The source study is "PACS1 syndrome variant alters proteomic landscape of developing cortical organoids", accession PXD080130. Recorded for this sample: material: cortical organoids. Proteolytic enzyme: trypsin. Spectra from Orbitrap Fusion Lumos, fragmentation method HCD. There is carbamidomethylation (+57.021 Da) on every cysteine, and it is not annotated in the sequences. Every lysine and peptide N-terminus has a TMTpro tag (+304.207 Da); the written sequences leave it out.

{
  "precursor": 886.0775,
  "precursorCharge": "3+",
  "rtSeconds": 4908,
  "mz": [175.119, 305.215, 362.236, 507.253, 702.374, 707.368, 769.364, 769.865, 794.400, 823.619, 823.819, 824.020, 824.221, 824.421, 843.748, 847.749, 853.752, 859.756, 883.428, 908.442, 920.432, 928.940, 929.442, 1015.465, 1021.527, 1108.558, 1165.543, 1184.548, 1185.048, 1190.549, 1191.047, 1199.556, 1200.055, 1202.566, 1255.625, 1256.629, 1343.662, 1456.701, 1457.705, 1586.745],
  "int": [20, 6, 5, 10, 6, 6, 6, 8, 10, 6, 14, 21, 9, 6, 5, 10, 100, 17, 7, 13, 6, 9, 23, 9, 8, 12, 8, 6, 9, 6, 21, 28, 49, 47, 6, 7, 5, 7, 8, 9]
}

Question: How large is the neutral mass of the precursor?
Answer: 2655.211 Da, calculated as (m/z − 1.00728) × 3.

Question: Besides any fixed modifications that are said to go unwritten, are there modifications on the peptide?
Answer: The answer is yes: phosphorylation on S3.

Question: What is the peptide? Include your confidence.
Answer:
1. GVS(ph)GDRDENSFSLNSSISSSAR: confident, 99%

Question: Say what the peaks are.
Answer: y1+ = 175.119, y5+ = 507.253, y7+ = 707.368, y8+ = 794.400, y9+ = 908.442, y10+ = 1021.527, y11+ = 1108.558, y12+ = 1255.625, y14+ = 1456.701, y17++ = 928.940, b1+ = 362.236, y17-NH3++ = 920.432, b5-H3PO4+ = 702.374, b12-H3PO4++ = 769.364, intact tag = 305.215, b12-H3PO4++ isotope = 769.865, y12+ isotope = 1256.629, y14+ isotope = 1457.705

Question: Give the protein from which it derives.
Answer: Microtubule-associated protein 2 (MAP2, P11137), residues 1553 to 1574.

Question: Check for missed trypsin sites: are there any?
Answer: 1 missed, following R6.

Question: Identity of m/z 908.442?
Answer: m/z 908.442: y9+, the last 9 residues (NSSISSSAR), charge 1+.

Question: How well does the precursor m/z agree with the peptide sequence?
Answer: Error +0.3 ppm vs. calculated m/z 886.0772.